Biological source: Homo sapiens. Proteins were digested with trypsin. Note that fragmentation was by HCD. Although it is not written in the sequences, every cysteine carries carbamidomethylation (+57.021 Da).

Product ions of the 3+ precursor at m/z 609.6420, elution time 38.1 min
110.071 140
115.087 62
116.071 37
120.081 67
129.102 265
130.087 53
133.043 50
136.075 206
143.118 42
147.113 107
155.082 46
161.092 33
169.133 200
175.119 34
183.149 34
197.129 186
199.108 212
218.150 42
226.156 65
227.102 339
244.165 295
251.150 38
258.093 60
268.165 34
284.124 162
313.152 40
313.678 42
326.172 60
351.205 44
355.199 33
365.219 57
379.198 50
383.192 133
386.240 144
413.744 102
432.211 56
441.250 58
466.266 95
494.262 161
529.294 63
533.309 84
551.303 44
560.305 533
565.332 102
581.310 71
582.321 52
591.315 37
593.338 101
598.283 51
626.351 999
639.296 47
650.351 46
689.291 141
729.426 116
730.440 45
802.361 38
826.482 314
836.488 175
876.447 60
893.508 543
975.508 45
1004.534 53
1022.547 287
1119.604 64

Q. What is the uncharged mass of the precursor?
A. 1825.904 Da, the result of (m/z minus 1.00728) times 3.

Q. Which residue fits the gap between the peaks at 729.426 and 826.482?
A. Subtraction gives 97.056, which matches the residue mass of proline (P) (97.053).

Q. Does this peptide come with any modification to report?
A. No.

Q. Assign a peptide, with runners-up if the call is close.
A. STKDPCPSQPPVFPAAK [99%]

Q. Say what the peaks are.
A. 120.081 is Imm-F | 129.102 is y1-H2O+ | 130.087 is y1-NH3+ | 133.043 is Imm-C(cam) | 147.113 is y1+ | 161.092 is a2+ | 218.150 is y2+ | 365.219 is y7++ | 386.240 is y4+ | 413.744 is y8++ | 432.211 is b4+ | 533.309 is y5+ | 639.296 is b12-NH3++ | 689.291 is b6+ | 729.426 is y7+ | 826.482 is y8+
Probable co-eluting peptide: VPEGPIPPSTPK [z=2] - 197.129 is b2+ | 244.165 is y2+ | 326.172 is b3+ | 383.192 is b4+ | 626.351 is y6+ | 836.488 is y8+ | 893.508 is y9+ | 1022.547 is y10+ | 1119.604 is y11+